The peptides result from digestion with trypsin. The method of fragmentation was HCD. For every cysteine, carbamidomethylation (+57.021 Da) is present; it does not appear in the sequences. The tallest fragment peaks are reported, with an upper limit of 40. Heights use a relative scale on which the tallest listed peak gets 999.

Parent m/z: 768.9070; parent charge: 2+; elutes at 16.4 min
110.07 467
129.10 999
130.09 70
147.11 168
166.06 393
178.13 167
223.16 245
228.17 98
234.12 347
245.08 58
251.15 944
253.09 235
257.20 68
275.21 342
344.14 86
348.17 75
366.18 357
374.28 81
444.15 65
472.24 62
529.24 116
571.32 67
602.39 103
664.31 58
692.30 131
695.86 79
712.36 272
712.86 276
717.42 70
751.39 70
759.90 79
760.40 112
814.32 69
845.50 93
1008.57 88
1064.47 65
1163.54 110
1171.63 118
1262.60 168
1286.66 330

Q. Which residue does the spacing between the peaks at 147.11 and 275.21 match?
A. For a gap of 128.10, the match is lysine (K), with residue mass 128.09.

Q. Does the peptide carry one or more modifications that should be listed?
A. Nope.

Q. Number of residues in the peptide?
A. 12 residues.

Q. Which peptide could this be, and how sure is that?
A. LHDYYKDEVVKK
Match probability: 99%

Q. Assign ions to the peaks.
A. 110.07 -> immonium H, 129.10 -> y1-H2O, 130.09 -> y1-NH3, 147.11 -> y1, 223.16 -> a2, 228.17 -> int VK, 245.08 -> int DE, 251.15 -> b2, 253.09 -> int HD, 257.20 -> y2-H2O, 275.21 -> y2, 344.14 -> int DEV, 348.17 -> b3-H2O, 366.18 -> b3, 374.28 -> y3, 472.24 -> int KDEV, 529.24 -> b4, 602.39 -> y5, 664.31 -> a5, 692.30 -> b5, 695.86 -> b11++, 712.36 -> y11++, 712.86 -> y11++ isotope, 717.42 -> y6, 759.90 -> p-H2O++, 760.40 -> p-H2O++ isotope, 845.50 -> y7, 1008.57 -> y8, 1064.47 -> b8, 1163.54 -> b9, 1171.63 -> y9, 1262.60 -> b10, 1286.66 -> y10